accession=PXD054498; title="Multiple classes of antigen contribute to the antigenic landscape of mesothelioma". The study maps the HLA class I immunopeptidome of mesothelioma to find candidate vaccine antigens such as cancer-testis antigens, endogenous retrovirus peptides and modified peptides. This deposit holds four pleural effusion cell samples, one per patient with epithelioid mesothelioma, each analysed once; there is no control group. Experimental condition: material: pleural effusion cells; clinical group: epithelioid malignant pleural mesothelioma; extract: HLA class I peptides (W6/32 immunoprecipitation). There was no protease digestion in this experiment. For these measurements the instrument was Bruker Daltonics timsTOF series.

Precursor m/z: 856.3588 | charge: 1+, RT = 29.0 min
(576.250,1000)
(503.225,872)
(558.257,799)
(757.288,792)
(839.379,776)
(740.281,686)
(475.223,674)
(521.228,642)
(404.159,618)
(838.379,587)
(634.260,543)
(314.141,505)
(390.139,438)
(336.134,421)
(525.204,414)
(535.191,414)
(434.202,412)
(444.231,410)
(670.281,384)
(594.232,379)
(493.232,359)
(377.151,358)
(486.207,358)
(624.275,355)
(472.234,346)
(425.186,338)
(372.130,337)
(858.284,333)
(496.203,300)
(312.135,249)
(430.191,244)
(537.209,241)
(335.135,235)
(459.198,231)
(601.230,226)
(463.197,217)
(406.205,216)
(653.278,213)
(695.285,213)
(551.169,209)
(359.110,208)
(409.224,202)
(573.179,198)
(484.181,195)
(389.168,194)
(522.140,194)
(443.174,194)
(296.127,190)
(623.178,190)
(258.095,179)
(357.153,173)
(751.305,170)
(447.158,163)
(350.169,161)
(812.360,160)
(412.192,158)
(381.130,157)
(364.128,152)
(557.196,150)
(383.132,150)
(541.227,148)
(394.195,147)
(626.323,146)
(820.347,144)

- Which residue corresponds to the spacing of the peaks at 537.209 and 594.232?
  Difference 57.023, in line with glycine (G) (residue mass 57.021).

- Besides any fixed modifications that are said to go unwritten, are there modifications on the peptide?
  No modification to report.

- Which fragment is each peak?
  internal YGGG at 335.135, y2 at 336.134, a5 at 406.205, b5 at 434.202, a6 at 493.232, b6-H2O at 503.225, b6 at 521.228, y5 at 537.209, y6 at 594.232, b7-H2O at 634.260, y7 at 757.288

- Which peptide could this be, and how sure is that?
  VYGGGSMW (prob. 0.99)

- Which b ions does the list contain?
  b5 and b6.

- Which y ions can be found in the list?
  y2, y5, y6 and y7.